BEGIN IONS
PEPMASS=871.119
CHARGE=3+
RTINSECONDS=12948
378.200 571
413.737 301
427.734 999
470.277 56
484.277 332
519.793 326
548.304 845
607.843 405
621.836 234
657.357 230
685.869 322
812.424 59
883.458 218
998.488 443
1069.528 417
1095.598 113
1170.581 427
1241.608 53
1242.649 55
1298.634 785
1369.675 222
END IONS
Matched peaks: 812.424 is y6 | 883.458 is y7 | 998.488 is y8 | 1069.528 is y9 | 1170.581 is y10 | 1241.608 is y11 | 1298.634 is y12 | 1369.675 is y13 | 378.200 is b6++ | 427.734 is b7++ | 484.277 is b8++ | 519.793 is b9++ | 1095.598 is b10 | 548.304 is b10++ | 621.836 is b11++ | 657.357 is b12++ | 685.869 is b13++
Shortlist:
  RLYHGQVIAGFAGATADAFTLFER - 0.99
Formula: C120H179N33O33 | Monoisotopic mass: 2610.3343 Da | Explained intensity: 89% | Backbone bonds with an ion: 13 of 23 | Protein: ATP-dependent protease subunit HslV (hslV, Q88D28) | Measured neutral mass: 2610.335 Da | Residues whose order the peaks leave open: R1-Q6, F19-R24

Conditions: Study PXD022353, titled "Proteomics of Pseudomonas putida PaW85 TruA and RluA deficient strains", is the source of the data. The sample analysed here came from Pseudomonas putida KT2440. Experimental condition: strain: PaW85 (KT2440 isogenic); material: whole cells; genotype: rluA deletion; medium: M9 glucose + casamino acids; time: mid-log phase. The sample was digested using trypsin. Tandem mass spectra were obtained on LTQ Orbitrap XL.